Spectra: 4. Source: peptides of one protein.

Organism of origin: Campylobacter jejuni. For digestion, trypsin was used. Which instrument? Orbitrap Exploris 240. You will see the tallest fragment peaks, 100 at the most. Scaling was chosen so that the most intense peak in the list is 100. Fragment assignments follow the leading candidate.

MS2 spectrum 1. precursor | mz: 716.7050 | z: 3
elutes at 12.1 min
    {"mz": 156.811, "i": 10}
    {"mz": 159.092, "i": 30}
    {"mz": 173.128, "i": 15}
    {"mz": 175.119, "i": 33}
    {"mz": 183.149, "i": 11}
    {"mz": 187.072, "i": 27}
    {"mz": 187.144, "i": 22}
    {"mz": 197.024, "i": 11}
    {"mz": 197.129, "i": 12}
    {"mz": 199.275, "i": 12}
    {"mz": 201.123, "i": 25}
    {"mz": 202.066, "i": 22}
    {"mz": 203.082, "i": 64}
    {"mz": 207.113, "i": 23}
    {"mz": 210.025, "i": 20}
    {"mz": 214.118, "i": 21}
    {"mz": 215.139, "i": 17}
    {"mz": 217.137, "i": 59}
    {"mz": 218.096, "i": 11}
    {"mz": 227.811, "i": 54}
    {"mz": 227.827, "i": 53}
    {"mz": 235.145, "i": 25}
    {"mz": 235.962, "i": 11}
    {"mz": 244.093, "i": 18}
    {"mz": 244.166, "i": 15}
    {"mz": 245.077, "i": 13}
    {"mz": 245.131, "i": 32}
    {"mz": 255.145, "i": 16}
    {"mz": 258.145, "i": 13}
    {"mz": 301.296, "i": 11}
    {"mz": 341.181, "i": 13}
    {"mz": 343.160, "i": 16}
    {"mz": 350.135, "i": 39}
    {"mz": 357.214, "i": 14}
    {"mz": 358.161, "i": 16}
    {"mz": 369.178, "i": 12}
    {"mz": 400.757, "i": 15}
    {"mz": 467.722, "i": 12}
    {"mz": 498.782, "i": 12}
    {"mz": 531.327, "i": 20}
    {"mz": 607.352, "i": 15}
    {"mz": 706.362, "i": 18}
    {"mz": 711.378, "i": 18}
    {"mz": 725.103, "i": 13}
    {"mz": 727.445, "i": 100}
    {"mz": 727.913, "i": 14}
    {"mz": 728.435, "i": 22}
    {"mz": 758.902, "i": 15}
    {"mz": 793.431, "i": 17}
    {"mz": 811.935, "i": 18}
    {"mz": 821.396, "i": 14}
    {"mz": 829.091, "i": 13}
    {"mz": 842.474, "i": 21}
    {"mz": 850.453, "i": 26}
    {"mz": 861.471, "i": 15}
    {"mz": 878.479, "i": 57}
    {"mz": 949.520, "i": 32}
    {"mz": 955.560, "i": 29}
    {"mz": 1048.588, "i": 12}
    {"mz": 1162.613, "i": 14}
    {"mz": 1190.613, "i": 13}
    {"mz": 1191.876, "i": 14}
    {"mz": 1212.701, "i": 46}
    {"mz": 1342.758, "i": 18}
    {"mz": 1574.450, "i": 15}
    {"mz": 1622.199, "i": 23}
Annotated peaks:
- y1 +R, 175.119
- y4 +KVE, 531.327
- y6 +PV, 727.445
- y7 +D, 842.474
- y8 +I, 955.560
- y11 +SGI, 1212.701
- y13^2+ +LE, 727.913
- y14^2+ +M, 793.431
- y15^2+ +N, 850.453
- b2 +GE, 187.072
- b3 +Y, 350.135
- internal SGI, 258.145
- internal KVE, 357.214
Peptide call: GEYVNMLESGIIDPVKVER (99%)

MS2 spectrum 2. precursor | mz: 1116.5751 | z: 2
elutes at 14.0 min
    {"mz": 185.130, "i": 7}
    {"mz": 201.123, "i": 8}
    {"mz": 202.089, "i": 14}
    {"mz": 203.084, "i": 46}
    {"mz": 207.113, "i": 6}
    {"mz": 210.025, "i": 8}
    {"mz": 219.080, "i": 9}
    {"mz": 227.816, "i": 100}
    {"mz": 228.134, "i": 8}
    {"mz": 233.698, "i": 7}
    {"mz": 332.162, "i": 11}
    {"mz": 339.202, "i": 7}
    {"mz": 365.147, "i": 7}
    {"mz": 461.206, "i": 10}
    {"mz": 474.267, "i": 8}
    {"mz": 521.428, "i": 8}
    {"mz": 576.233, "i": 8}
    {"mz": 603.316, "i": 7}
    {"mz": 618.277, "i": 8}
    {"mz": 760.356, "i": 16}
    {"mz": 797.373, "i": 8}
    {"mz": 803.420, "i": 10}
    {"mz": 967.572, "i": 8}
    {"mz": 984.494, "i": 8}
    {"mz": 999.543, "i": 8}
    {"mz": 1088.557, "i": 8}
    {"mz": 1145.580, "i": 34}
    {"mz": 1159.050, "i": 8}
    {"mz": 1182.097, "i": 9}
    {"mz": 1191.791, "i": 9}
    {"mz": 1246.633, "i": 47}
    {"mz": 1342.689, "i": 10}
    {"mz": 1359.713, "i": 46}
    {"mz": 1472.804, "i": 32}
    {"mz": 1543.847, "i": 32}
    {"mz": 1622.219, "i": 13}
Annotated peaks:
- y4, 474.267
- y5 +E, 603.316
- y7 +IS, 803.420
- y10 +GEV, 1088.557
- y11 +G, 1145.580
- y12 +T, 1246.633
- y13 +L, 1359.713
- y14 +I, 1472.804
- y15 +A, 1543.847
- b2 +AM(+15.99), 219.080
- b3 +L, 332.162
- b4 +E, 461.206
- b5 +D, 576.233
- b7 +IA, 760.356
- y13-NH3, 1342.689
- internal IA, 185.130
- internal IS, 201.123
Peptide call: AM(+15.99)LEDIAILTGGEVISEELGR (99%)

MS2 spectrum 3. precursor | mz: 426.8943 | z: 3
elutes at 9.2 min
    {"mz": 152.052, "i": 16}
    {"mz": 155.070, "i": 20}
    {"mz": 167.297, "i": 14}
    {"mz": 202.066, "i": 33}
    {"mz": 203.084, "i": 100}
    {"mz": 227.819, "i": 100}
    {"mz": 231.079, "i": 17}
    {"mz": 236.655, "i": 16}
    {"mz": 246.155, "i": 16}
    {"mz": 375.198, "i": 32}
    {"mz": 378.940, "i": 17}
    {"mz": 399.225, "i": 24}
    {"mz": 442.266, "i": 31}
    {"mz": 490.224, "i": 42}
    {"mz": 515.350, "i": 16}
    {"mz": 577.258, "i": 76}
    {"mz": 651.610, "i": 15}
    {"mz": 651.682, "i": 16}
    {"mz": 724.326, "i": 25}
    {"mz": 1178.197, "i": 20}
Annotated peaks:
- y2 +AR, 246.155
- y3 +E, 375.198
- y4 +D, 490.224
- y5 +S, 577.258
- y6 +F, 724.326
- b4, 442.266
Peptide call: AKEIIFSDEAR (99%)

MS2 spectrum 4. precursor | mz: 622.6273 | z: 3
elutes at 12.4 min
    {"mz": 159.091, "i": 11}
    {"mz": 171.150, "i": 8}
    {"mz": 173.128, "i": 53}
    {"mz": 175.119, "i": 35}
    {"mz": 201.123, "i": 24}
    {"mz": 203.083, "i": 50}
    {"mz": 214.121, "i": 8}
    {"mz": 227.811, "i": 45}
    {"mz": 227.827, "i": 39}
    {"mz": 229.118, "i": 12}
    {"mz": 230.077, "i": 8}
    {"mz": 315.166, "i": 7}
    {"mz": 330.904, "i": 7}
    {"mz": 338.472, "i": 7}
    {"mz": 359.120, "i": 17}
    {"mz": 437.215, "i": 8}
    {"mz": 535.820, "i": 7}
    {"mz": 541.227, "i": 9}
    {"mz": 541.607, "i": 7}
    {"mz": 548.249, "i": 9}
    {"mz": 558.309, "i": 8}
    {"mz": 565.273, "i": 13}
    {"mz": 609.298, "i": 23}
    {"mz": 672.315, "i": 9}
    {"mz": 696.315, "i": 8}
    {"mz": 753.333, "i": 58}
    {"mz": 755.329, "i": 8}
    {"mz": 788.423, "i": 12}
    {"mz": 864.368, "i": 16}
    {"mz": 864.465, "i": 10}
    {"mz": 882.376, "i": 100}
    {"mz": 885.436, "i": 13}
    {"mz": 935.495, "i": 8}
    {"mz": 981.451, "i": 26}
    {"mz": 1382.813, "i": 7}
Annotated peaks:
- y1 +R, 175.119
- y3 +FD, 437.215
- y4 +Q, 565.273
- y5 +M, 696.315
- y6 +G, 753.333
- y7 +E, 882.376
- y8 +V, 981.451
- b2 +SI, 201.123
- b3 +N, 315.166
- b6 +DEL, 672.315
- b8 +NV, 885.436
- y4-NH3, 548.249
- y7-H2O, 864.368
- b5-H2O, 541.227
- a2, 173.128
- internal NV, 214.121
- internal VE, 229.118
- internal ND, 230.077
- internal NDE, 359.120
Peptide call: SINDELNVVEGMQFDR (99%)

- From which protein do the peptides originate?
  Chaperonin GroEL (groEL, O69289).

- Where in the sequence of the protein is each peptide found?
  AKEIIFSDEAR (2-12), SINDELNVVEGMQFDR (181-196), AMLEDIAILTGGEVISEELGR (286-306), GEYVNMLESGIIDPVKVER (481-499).

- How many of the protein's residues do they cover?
  covered=67; length=545 residues; coverage=12%